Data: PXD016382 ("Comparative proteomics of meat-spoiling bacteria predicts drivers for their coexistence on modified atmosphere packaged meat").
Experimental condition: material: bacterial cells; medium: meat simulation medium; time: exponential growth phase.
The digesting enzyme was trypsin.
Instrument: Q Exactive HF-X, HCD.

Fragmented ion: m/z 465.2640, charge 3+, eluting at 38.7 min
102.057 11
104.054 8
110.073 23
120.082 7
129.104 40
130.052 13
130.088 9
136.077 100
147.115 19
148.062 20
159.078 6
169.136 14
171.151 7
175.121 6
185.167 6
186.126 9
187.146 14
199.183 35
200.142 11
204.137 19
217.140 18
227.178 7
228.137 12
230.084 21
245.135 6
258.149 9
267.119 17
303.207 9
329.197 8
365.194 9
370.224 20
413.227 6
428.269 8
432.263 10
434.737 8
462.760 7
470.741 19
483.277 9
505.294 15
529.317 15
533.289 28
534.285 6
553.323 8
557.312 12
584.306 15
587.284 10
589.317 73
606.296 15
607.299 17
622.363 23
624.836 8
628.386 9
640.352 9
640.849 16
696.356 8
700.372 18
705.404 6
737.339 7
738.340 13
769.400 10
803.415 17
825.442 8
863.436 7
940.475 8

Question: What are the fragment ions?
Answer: {"147.12": "y1 +K", "204.14": "y2 +G", "303.21": "y3 +V", "640.35": "y6 +AEH", "803.42": "y7 +Y", "940.48": "y8 +H", "470.74": "y8²⁺", "584.31": "y10²⁺ +NL", "640.85": "y11²⁺ +L", "227.18": "b2 +LL", "129.10": "y1-H2O", "130.09": "y1-NH3", "186.13": "y2-H2O", "199.18": "a2", "102.06": "immonium E", "110.07": "immonium H", "136.08": "immonium Y"}

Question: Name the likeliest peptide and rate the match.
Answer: LLNLHYAEHVGK [99%]
Apparently also in the isolation window: RGVGYYLRPDAE, charge 3, m/z 465.91; its peaks: y1 148.06, b4 370.22, b5 533.29, y5 587.28, b6 696.36, y6 700.37, y7 863.44